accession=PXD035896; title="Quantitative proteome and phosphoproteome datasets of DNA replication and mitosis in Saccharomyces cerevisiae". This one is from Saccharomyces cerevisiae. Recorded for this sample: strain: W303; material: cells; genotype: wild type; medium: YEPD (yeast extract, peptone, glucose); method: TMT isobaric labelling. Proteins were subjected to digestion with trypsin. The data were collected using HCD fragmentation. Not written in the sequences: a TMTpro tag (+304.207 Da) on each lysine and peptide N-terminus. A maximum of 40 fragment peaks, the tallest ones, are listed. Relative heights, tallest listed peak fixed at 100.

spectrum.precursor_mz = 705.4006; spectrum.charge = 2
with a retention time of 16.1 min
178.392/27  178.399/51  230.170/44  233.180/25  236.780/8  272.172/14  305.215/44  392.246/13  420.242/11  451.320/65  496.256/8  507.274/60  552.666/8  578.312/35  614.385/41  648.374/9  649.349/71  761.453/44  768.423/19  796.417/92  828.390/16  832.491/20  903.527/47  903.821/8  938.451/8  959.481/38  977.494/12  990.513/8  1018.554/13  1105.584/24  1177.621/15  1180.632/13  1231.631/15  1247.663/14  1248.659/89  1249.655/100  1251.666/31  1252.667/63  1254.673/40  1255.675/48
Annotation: 451.320: y1+ +K | 614.385: y2+ +Y | 761.453: y3+ +F | 832.491: y4+ +A | 903.527: y5+ +A | 1018.554: y6+ +D | 392.246: b1+ +S | 507.274: b2+ +D | 578.312: b3+ +A | 649.349: b4+ +A | 796.417: b5+ +F | 959.481: b6+ +Y | 768.423: a5+ | 305.215: cleaved tag
Assignment: SDAAFYK
Confidence in the match: low
Competing matches: SDAAYFK [very low]
The peaks leave doubt about the order of one residue pair.